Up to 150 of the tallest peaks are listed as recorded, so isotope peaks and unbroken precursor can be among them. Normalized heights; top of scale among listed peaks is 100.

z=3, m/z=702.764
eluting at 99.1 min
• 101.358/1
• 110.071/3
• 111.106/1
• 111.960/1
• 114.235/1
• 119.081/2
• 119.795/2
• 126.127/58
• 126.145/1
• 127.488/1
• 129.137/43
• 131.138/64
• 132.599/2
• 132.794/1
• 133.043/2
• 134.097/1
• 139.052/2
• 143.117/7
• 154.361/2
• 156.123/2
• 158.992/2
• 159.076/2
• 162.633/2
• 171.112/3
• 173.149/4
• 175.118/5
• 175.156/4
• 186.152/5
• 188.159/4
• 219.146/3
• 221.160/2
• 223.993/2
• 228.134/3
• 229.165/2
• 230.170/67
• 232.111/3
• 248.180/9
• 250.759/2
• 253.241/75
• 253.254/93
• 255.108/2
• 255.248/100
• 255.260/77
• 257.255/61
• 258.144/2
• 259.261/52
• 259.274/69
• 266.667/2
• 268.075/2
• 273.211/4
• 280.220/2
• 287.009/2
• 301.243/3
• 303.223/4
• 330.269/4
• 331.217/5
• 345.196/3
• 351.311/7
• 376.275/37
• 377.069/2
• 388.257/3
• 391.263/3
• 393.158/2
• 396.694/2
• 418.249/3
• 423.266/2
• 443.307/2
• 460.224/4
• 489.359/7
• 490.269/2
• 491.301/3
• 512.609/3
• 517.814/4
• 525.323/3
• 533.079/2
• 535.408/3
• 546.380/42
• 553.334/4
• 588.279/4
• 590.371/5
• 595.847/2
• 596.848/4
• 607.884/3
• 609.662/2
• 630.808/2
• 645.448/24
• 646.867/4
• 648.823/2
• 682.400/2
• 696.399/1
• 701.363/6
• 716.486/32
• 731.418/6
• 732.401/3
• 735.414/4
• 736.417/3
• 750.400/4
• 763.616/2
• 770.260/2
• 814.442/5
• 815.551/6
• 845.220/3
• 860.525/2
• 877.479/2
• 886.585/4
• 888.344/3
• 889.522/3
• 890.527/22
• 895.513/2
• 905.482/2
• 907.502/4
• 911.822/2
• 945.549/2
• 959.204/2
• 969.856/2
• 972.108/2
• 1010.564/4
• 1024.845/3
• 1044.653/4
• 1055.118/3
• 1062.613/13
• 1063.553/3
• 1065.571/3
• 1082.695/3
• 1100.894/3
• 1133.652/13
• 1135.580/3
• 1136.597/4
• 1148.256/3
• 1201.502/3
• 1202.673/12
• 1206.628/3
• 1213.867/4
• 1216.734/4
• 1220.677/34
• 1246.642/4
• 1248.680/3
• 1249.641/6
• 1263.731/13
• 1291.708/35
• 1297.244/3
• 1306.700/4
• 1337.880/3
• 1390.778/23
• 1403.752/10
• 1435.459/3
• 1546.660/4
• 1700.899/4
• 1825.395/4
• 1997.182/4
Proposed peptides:
- (+229.16)-TSK(+229.16)DTAASAVAVGLK(+229.16)	very strong
Explained intensity: 40% | Bonds covered: 13 of 14 | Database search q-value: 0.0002 | Taxon: Mytilus galloprovincialis | Residues the ladder does not order: T5-A6
Fragment annotation: 126.127: reporter; 129.137: reporter; 131.138: reporter; 228.134: AVG internal; 230.170: whole tag; 258.144: SAV internal; 303.223: a1; 331.217: b1; 376.275: y1; 388.257: b3++; 418.249: b2; 489.359: y2; 546.380: y3; 645.448: y4; 716.486: y5; 731.418: b11++; 815.551: y6; 886.585: y7; 890.527: b4; 1044.653: y9; 1062.613: b6; 1133.652: b7; 1202.673: b8-H2O; 1216.734: y11; 1220.677: b8; 1263.731: a9; 1291.708: b9; 1390.778: b10

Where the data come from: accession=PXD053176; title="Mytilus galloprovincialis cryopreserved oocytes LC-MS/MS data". Sample from Mytilus galloprovincialis. Sample conditions: material: oocytes; multiplexed conditions: seawater control, DMSO 1.5 M, ethylene glycol 1.5 M, each cryoprotectant with flash freezing or monitored slow freezing; fraction: 7. The protein sample was treated with trypsin for digestion. Instrument of acquisition: LTQ Orbitrap Elite.